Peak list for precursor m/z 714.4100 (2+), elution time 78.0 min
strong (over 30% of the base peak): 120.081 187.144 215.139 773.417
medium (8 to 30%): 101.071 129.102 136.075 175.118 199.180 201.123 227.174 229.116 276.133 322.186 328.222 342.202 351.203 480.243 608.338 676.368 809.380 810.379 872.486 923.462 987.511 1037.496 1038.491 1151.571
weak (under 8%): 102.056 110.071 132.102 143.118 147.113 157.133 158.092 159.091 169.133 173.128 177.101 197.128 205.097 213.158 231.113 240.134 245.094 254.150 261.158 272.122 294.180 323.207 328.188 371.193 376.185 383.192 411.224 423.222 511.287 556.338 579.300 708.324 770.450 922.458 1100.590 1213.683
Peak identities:
* 294.180 = y2 +KF
* 423.222 = y3 +E
* 676.368 = y6 +PGV
* 773.417 = y7 +P
* 872.486 = y8 +V
* 987.511 = y9 +D
* 1100.590 = y10 +L
* 1213.683 = y11 +I
* 215.139 = b2 +TL
* 328.222 = b3 +I
* 556.338 = b5 +LD
* 197.128 = b2-18
* 187.144 = a2
* 199.180 = internal LI-28
* 201.123 = internal LD-28
* 227.174 = internal LI
* 229.116 = internal LD
* 254.150 = internal PGV
* 328.188 = internal LDV
* 342.202 = internal ILD
* 351.203 = internal VPPG
* 383.192 = internal PGVE
* 480.243 = internal PPGVE
* 511.287 = internal PGVEK
* 608.338 = internal PPGVEK
* 102.056 = immonium E
* 120.081 = immonium F
Peptide: TLILDVPPGVEKF
Posterior probability: 98%
Monoisotopic mass: 1426.8072 Da
Share of listed intensity explained: 69%
Bond coverage: 8 of 12
Source protein: Receptor-type tyrosine-protein phosphatase C (PTPRC, P08575)
Stretches of unproven order: T1-L2, P8-V10, K12-F13

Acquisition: Sample from Homo sapiens. Recorded for this sample: clinical group: rheumatoid arthritis; material: CD14+ monocytes; treatment: tocilizumab; time: 4 months; method: LC-MS/MS Q Exactive. MS/MS fragmentation: HCD.